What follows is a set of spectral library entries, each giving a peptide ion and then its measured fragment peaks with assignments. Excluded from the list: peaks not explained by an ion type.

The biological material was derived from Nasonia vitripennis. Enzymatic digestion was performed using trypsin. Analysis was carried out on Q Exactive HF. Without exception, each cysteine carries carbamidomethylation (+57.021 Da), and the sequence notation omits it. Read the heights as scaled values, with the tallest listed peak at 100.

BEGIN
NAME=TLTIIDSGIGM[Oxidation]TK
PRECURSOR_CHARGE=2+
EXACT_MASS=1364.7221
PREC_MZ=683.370
peak  m/z  rel. int.  Annotation
1  129.102  69  y1-H2O
2  130.086  10  y1-NH3
3  147.112  16  y1
4  187.144  100  a2
5  197.128  9  b2-H2O
6  199.180  43  int. II-CO
7  215.139  72  b2
8  227.175  24  int. II
9  248.159  7  y2
10  298.176  42  b3-H2O
11  316.187  23  b3
12  395.196  7  y3
13  411.258  18  b4-H2O
14  452.216  22  y4
15  558.322  6  y6-CH4SO
16  622.322  13  y6
17  709.357  24  y7
18  760.387  12  y8-CH4SO
19  824.380  33  y8
20  873.462  19  y9-CH4SO
21  937.467  44  y9
22  1050.553  19  y10
23  1087.599  11  y11-CH4SO
24  1151.595  24  y11
END
Chance of being right: 99%

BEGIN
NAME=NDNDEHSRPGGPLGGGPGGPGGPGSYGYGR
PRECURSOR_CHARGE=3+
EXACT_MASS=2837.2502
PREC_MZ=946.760
peak  m/z  rel. int.  Annotation
1  230.077  22  b2
2  232.139  4  y2
3  452.222  16  y4
4  459.142  7  b4
5  534.248  23  y11 2+
6  562.759  8  y12 2+
7  588.183  5  b5
8  590.237  6  b11 2+
9  615.285  9  y5
10  639.797  45  y14 2+
11  668.299  8  y15 2+
12  695.311  23  b13 2+
13  723.817  16  b14 2+
14  725.242  16  b6
15  759.343  5  y7
16  780.841  22  b16 2+
17  812.283  14  b7
18  830.401  6  y19 2+
19  856.394  39  y8
20  857.874  24  b18 2+
21  870.400  31  y28 3+
22  877.385  6  b19-H2O 2+
23  886.390  37  b19 2+
24  908.745  5  y29 3+
25  913.420  24  y9
26  935.933  53  y22 2+
27  940.762  41  prec-H2O 3+
28  941.085  100  prec-NH3 3+
29  951.351  6  b8-NH3
30  968.382  49  b8
31  970.429  9  y10
32  991.935  17  b22 2+
33  1013.992  19  y23 2+
34  1057.507  42  y24 2+
35  1067.490  70  y11
36  1124.514  29  y12
37  1126.035  40  y25 2+
38  1179.474  8  b11
39  1181.524  22  y13
40  1190.547  15  y26 2+
41  1248.068  8  y27 2+
42  1278.591  27  y14
43  1305.087  15  y28 2+
44  1335.602  9  y15
45  1389.599  9  b13
46  1392.631  19  y16
47  1449.658  32  y17
48  1560.671  22  b16
END
Chance of being right: 99%

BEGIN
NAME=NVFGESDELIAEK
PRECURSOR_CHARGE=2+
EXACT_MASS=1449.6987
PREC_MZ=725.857
peak  m/z  rel. int.  Annotation
1  102.055  2  immonium E
2  120.081  33  immonium F
3  129.102  15  y1-H2O
4  130.086  4  y1-NH3
5  147.113  10  y1
6  186.124  100  a2
7  187.072  3  int. GE
8  205.097  6  int. FG
9  214.119  37  b2
10  215.139  3  int. EL-CO
11  219.149  9  int. VF-CO
12  243.134  3  int. EL
13  247.144  4  int. VF
14  258.145  3  y2-H2O
15  276.157  5  y2
16  334.140  4  int. FGE
17  347.192  13  y3
18  361.187  14  b3
19  445.193  4  int. SDEL
20  460.277  9  y4
21  573.363  5  y5
22  702.406  5  y6
23  817.424  4  y7
24  904.464  14  y8
25  1033.505  7  y9
26  1090.526  29  y10
27  1237.595  41  y11
END
Chance of being right: 99%

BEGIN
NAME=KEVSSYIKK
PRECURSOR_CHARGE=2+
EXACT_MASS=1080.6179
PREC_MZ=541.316
peak  m/z  rel. int.  Annotation
1  84.045  3  immonium E-H2O
2  84.081  47  immonium K-NH3
3  86.097  10  immonium L/I
4  101.107  5  a1
5  102.055  2  immonium E
6  129.102  100  y1-H2O
7  130.086  13  y1-NH3
8  136.075  5  immonium Y
9  147.113  22  y1
10  240.134  15  b2-H2O
11  241.117  2  b2-NH3
12  258.145  2  b2
13  275.207  9  y2
14  357.212  2  b3
15  388.291  2  y3
16  451.218  2  int. SSYI
17  477.269  2  y8 2+
18  532.809  11  prec-NH3 2+
19  694.337  2  b6
20  725.422  9  y6
21  807.424  11  b7
22  824.487  16  y7
23  936.518  2  y8-NH3
24  953.532  17  y8
END
Chance of being right: 99%

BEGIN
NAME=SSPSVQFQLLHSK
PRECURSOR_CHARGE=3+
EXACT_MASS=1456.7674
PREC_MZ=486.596
peak  m/z  rel. int.  Annotation
1  101.071  14  immonium Q
2  110.071  19  immonium H
3  120.081  100  immonium F
4  129.102  94  y1-H2O
5  130.086  10  y1-NH3
6  147.076  61  a2
7  147.112  19  y1
8  175.071  37  b2
9  234.144  24  y2
10  266.149  13  int. PSV-H2O
11  284.159  9  int. PSV
12  371.202  34  y3
13  412.218  27  int. PSVQ
14  428.573  10  y11 3+
15  484.287  17  y4
16  597.369  29  y5
17  642.357  29  y11 2+
18  708.399  13  y6-NH3
19  725.423  14  y6
20  872.494  23  y7
21  983.519  9  y8-NH3
22  1000.550  15  y8
END
Chance of being right: 99%

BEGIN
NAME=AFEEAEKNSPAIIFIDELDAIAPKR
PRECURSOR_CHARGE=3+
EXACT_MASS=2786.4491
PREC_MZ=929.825
peak  m/z  rel. int.  Annotation
1  219.112  15  b2
2  227.176  11  int. II
3  233.165  13  int. IF-CO
4  243.132  10  int. EL
5  261.160  12  int. IF
6  400.266  38  y3
7  471.303  46  y4
8  584.389  23  y5
9  587.772  29  b11 2+
10  644.312  30  b12 2+
11  655.424  43  y6
12  694.384  11  y12 2+
13  700.857  20  b13 2+
14  770.451  63  y7
15  883.539  34  y8
16  1006.444  21  b9
17  1012.581  33  y9
18  1127.602  100  y10
19  1174.535  58  b11
20  1240.690  56  y11
21  1270.595  13  b12-NH3
22  1271.595  14  b12-NH3 isotope
23  1287.620  54  b12
24  1387.758  65  y12
25  1400.703  30  b13
26  1500.838  20  y13
END
Chance of being right: 99%